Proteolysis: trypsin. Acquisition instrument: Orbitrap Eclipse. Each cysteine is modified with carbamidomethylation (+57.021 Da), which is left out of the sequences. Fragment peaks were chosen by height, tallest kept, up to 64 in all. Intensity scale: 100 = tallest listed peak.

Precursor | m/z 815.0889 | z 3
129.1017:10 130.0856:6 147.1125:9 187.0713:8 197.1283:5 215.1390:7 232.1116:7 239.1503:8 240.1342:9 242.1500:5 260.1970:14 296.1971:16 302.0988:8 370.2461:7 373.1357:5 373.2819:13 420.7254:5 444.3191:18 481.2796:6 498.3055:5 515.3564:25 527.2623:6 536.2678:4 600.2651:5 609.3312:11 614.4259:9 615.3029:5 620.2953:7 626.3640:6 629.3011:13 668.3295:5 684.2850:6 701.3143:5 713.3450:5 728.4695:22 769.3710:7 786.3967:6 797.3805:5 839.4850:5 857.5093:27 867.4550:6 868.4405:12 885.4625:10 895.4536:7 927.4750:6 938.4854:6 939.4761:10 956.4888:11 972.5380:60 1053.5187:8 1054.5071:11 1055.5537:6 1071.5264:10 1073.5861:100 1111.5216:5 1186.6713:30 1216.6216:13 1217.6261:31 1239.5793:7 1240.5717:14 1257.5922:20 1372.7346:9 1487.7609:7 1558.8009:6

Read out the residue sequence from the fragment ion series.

A precursor at m/z 815.0889 with charge 3+ means a neutral mass of 2442.245 Da.

y-ion ladder, read starting at the C-terminus, from H2O plus a proton (19.018):
y1 147.1125: +128.0947 = K
y2 260.1970: +113.0845 = L/I
y3 373.2819: +113.0849 = L/I
y4 444.3191: +71.0372 = A
y5 515.3564: +71.0373 = A
y6 614.4259: +99.0695 = V
y7 728.4695: +114.0436 = N
y8 857.5093: +129.0398 = E
y9 972.5380: +115.0287 = D
y10 1073.5861: +101.0481 = T
y11 1186.6713: +113.0852 = L/I
y(n) 1372.7346: +186.0633 = possibly W, or A + D, or E + G
y(n) 1487.7609: +115.0263 = D
y(n) 1558.8009: +71.0400 = A
Subtracting the last y ion from MH+: 884.45 = a gap, left open

b ions in order from the N-terminus, measured from a proton (1.007):
b(n) 370.2461: +369.2388 = a gap, left open
b(n) 498.3055: +128.0594 = Q
b(n) 626.3640: +128.0585 = Q
b(n) 786.3967: +160.0327 = C(+57.02)
b(n) 885.4625: +99.0658 = V
b(n) 1071.5264: +186.0639 = possibly W, or A + D, or E + G
b(n) 1257.5922: +186.0658 = possibly W, or A + D, or E + G

Combined: (369.2388 Da)QQCVAD(186.0658 Da)LTDENVAALLK. These steps give only the mass of each gap. Any L could be I.

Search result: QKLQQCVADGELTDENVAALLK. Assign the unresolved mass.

QKL accounts for the 369.2388 gap (calc. 369.238).
GE accounts for the 186.0658 gap (calc. 186.064).
Total: 2442.242 Da calculated, 2442.245 Da from the precursor.

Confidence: 0.99
Assignments:
147.1125 y1
260.1970 y2
373.2819 y3
444.3191 y4
515.3564 y5
614.4259 y6
728.4695 y7
857.5093 y8
972.5380 y9
1073.5861 y10
1186.6713 y11
1372.7346 y13
1487.7609 y14
1558.8009 y15
370.2461 b3
498.3055 b4
626.3640 b5
786.3967 b6
885.4625 b7
1071.5264 b9
536.2678 b9++
1257.5922 b11
629.3011 b11++
129.1017 y1-H2O
130.0856 y1-NH3
239.1503 b2-H2O
240.1342 b2-NH3
481.2796 b4-NH3
609.3312 b5-NH3
769.3710 b6-NH3
867.4550 b7-H2O
868.4405 b7-NH3
938.4854 b8-H2O
939.4761 b8-NH3
1053.5187 b9-H2O
1054.5071 b9-NH3
527.2623 b9-H2O++
1111.5216 b10-NH3
1239.5793 b11-H2O
1240.5717 b11-NH3
620.2953 b11-H2O++
187.0713 int(AD)
197.1283 int(LT-H2O)
215.1390 int(LT)
242.1500 int(LQ)
302.0988 int(DGE)
373.1357 int(ADGE)